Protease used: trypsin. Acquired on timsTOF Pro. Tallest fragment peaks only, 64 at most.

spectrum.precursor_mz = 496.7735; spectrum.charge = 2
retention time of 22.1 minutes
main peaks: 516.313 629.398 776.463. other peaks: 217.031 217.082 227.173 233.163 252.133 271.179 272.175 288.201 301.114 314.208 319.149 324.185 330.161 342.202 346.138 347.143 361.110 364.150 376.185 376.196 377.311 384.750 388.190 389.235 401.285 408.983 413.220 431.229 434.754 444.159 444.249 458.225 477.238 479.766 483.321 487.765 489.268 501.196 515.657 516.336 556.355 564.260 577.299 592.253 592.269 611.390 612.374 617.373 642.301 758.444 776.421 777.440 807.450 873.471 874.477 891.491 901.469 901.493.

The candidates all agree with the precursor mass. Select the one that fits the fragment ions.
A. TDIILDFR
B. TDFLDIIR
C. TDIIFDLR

Select B (TDFLDIIR).

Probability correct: 99%
Assignments: 217.082 = b2, 227.173 = internal II, 271.179 = y2-NH3, 288.201 = y2, 342.202 = internal LDI, 346.138 = b3-H2O, 364.150 = b3, 376.185 = internal DFL, 401.285 = y3, 477.238 = b4, 487.765 = p-H2O 2+, 489.268 = internal FLDI, 516.313 = y4, 592.269 = b5, 611.390 = y5-H2O, 612.374 = y5-NH3, 629.398 = y5, 758.444 = y6-H2O, 776.463 = y6, 873.471 = y7-H2O, 874.477 = y7-NH3, 891.491 = y7